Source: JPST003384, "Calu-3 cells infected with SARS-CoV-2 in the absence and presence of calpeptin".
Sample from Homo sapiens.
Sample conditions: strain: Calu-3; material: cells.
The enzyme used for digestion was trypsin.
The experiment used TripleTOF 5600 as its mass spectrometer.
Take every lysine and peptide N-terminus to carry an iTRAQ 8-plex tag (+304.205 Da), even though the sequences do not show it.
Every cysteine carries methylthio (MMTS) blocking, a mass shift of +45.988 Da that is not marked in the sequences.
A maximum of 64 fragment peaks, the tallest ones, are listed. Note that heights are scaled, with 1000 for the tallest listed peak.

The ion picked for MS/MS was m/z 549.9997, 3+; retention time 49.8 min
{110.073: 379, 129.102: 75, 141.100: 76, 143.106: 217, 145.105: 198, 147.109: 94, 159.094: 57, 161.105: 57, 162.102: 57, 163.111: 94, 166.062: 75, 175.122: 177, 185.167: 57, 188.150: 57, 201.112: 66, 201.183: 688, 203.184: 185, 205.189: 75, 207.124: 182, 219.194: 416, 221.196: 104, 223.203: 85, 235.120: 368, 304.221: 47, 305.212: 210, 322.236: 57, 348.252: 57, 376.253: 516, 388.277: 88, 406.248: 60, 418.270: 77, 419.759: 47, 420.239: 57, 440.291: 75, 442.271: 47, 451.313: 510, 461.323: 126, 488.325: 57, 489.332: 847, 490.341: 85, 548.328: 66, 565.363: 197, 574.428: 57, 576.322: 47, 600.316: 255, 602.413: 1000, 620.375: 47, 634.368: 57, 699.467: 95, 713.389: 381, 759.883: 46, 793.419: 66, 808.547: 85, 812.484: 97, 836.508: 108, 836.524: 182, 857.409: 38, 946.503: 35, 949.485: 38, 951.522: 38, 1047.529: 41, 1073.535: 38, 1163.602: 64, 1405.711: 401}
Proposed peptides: {"ALLPHVLCK": 0.99}
Modifications: only the fixed ones | Monoisotopic mass: 1646.9825 Da | Bond coverage: 8 of 8 | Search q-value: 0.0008 | Taxon: Homo sapiens | Neutral mass: 1646.977 Da | Residues the ladder does not order: none
Assignments:
ion	m/z
Imm-H	110.073
intact tag	305.212
a1	348.252
b1	376.253
y1	451.313
b2	489.332
a3	574.428
y2	600.316
b3	602.413
b4	699.467
y3	713.389
b5	836.524